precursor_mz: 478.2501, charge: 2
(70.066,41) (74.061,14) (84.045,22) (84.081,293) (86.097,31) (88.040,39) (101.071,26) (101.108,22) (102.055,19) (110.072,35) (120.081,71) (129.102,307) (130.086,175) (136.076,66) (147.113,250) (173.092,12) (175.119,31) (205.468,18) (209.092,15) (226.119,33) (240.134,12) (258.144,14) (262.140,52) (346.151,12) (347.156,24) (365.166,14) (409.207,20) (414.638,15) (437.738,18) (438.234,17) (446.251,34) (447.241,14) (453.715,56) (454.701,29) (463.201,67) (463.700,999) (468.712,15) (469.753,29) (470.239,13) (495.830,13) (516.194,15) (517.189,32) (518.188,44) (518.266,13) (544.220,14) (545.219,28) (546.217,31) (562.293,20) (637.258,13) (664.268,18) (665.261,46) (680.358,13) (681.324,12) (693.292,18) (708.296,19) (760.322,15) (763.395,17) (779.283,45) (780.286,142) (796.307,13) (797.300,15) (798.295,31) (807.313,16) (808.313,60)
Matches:
1. KM[Oxidation]EIYQK, fairly high
PTMs: oxidation on M2
Formula: C42H70N10O13S
Share of listed intensity explained: 36%
Bond coverage: 4 of 6
Protein match: CDK-activating kinase assembly factor MAT1 (MNAT1, P51948)
Protein positions: 121-127
Residues whose order the peaks leave open: K1-M2, E3-I4
Peaks accounted for: y1 +K = 147.113, y3 +YQ = 438.234, y5 +EI = 680.358, b4 = 518.266, b5 +Y = 681.324, y1-H2O = 129.102, y1-NH3 = 130.086, y2-NH3 = 258.144, y6-CH4SO = 763.395, a1 = 101.108, parent-CH4SO^2 = 446.251, imm E-H2O = 84.045, imm K-NH3 = 84.081, imm L/I = 86.097, imm Q = 101.071, imm E = 102.055, imm Y = 136.076

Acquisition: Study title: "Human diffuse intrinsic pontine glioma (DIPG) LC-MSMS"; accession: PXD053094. Taxon: Homo sapiens. Whole-cell lysates of DIPG cells immunoprecipitated with anti-Flag affinity gel, eluates run on SDS-PAGE, Coomassie-stained bands excised, in-gel digested and analysed by LC-MS/MS on a Q Exactive HF; database search against human UniProt at 1% FDR. The sample: material: anti-Flag immunoprecipitate from whole-cell lysate; extract: Flag affinity pull-down, SDS-PAGE gel bands. The proteins had been digested by trypsin. How were the spectra acquired? On Q Exactive HF, using HCD.